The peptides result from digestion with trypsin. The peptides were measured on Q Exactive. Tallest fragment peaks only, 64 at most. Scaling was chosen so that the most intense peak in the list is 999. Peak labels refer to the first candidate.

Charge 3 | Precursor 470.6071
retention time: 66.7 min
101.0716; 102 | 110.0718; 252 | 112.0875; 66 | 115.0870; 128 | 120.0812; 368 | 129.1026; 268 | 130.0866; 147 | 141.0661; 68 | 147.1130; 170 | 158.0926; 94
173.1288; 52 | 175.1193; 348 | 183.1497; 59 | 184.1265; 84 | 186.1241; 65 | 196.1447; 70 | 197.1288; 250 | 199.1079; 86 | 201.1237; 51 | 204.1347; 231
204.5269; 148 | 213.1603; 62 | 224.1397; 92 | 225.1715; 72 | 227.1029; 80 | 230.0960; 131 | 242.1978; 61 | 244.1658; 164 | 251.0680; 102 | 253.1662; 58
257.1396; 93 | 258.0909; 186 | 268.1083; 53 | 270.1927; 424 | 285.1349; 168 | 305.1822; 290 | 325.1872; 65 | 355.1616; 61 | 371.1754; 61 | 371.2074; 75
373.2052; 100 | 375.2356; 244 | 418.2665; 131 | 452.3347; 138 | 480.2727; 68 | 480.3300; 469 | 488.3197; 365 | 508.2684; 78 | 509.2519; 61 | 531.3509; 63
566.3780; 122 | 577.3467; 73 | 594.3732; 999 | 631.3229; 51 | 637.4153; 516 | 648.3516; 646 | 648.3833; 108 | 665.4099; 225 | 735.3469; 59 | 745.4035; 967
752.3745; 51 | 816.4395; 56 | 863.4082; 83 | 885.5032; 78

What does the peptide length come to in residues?
12 residues long.

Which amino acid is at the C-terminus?
R (arginine).

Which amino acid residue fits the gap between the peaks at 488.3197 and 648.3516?
Here the gap is 160.0319, a match for cysteine (C) with carbamidomethylation with its residue mass of 160.0306.

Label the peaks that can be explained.
Imm-R-NH3 112.09, y1-NH3 158.09, LS-CO internal 173.13, y1 175.12, b3^2 184.13, LS internal 201.12, PC[+57.0215]-CO internal 230.10, a2 242.20, b2-NH3 253.17, PC[+57.0215] internal 258.09, b2 270.19, PLN internal 325.19, PC[+57.0215]L internal 371.18, y6^2 373.21, y3 375.24, a4 452.33, b4 480.33, y4 488.32, a5 566.38, b5-NH3 577.35, b5 594.37, y5-NH3 631.32, a6 637.42, y5 648.35, b6-NH3 648.38, b6 665.41, y6 745.40, y7 816.44

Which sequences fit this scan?
RLPLNAPC[+57.0215]LSLR (confidence 0.99)

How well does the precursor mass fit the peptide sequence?
Calculated m/z 470.6064 implies an error of +1.5 ppm.

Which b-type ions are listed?
b2, b3, b4, b5 and b6.

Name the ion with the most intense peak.
The peak at m/z 594.3732 is the ion b5, which here means the first 5 residues (RLPLN), charge 1+.